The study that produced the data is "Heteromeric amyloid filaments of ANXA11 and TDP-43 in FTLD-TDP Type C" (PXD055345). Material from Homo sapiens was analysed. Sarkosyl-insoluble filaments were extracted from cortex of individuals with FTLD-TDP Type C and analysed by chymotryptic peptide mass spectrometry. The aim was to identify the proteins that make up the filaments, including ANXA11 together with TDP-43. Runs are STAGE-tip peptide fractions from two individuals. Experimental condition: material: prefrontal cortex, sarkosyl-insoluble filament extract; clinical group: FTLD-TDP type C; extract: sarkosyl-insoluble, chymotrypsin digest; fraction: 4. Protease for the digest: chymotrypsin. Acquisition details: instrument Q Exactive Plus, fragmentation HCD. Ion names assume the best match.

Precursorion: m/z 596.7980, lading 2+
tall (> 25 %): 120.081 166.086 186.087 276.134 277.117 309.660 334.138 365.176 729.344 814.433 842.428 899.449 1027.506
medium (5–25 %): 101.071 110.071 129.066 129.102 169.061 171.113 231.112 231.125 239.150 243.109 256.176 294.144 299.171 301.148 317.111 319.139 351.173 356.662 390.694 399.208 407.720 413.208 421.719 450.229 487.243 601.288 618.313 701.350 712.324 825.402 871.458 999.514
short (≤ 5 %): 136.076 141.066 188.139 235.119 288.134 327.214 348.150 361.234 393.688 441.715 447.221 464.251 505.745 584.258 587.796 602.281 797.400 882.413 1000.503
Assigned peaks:
101.071  immonium Q
120.081  immonium F
166.086  y1
171.113  internal LG
186.087  internal GQ
239.150  b2-NH3
243.109  internal NQ
256.176  b2
276.134  y2-H2O
277.117  y2-NH3
294.144  y2
299.171  internal QLG
301.148  b5++
327.214  b3
334.138  y3-NH3
356.662  b6-NH3++
365.176  b6++
413.208  b7-NH3++
421.719  b7++
441.715  b8-NH3++
447.221  y4-NH3
450.229  b8++
464.251  y4
487.243  b4
505.745  b9-NH3++
584.258  b5-NH3
587.796  precursor-H2O++
601.288  b5
701.350  a6
712.324  b6-NH3
729.344  b6
814.433  a7
825.402  b7-NH3
842.428  b7
871.458  a8
899.449  b8
999.514  a9
1027.506  b9
Peptide candidates: {"VRAC(cam)NQLGQF": 0.99}
Mods: carbamidomethylation on C4
Calculated mass: 1191.5819 Da
Mass error: -0.4 ppm
Share of listed intensity explained: 79%
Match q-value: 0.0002
Precursor neutral mass: 1191.581 Da
Stretches of unproven order: V1-R2